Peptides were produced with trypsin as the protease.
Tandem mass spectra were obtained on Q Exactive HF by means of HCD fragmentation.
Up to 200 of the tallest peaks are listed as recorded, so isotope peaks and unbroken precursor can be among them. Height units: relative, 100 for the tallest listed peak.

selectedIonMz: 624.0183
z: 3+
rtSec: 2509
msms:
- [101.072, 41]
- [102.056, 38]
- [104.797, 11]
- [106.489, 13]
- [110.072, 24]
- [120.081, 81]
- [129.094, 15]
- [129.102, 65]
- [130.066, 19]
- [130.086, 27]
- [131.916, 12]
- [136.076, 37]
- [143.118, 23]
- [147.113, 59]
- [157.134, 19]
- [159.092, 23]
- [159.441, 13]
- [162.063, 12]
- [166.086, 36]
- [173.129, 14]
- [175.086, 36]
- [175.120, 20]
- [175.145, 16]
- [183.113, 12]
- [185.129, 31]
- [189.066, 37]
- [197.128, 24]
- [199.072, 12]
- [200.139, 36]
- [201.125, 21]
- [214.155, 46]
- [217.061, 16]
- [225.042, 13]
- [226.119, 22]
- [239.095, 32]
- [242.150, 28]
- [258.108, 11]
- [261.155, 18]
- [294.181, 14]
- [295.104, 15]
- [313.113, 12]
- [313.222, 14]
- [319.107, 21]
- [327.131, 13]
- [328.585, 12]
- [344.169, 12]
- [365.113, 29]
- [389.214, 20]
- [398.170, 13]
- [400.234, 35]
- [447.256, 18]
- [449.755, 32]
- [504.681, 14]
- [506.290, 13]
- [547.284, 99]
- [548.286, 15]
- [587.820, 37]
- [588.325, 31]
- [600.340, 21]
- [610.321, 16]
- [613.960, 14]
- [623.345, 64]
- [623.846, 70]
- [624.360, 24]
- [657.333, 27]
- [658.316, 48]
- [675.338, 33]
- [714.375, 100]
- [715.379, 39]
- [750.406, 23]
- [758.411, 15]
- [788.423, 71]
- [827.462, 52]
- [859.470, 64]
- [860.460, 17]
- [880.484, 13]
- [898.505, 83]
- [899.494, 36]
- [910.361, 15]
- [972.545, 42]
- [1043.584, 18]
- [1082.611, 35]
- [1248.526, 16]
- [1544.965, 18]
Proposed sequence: GK[Methyl]ISAENIALALQGTGANK
Conf.: probable, 85%
Alternative assignments: anything else - unlikely, 15%
Mods: methylation on K2 | Elemental formula: C80H140N24O27 | Theoretical neutral mass: 1869.0320 Da | Precursor mass error: +0.6 ppm | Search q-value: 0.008 | Order not fixed by the main ion series: G1-K2, S4-E6, G14-T15, G16-A17
Ion assignments:
y1 147.113
y2 261.155
y4 389.214
y6 547.284
y7 675.338
y8 788.423
y9 859.470
y10 972.545
y11 1043.584
b2 200.139
b3 313.222
b6 600.340
b7 714.375
b8 827.462
b9 898.505
b9^2 449.755
b10^2 506.290
b11 1082.611
y1-H2O 129.102
y1-NH3 130.086
y7-H2O 657.333
y7-NH3 658.316
b2-NH3 183.113
b9-H2O 880.484
internal IA-CO 157.134
internal IS-CO 173.129
internal IA 185.129
internal IS 201.125
internal LQ-CO 214.155
internal LQ 242.150
Q immonium 101.072
E immonium 102.056
y6 isotope 548.286
b7 isotope 715.379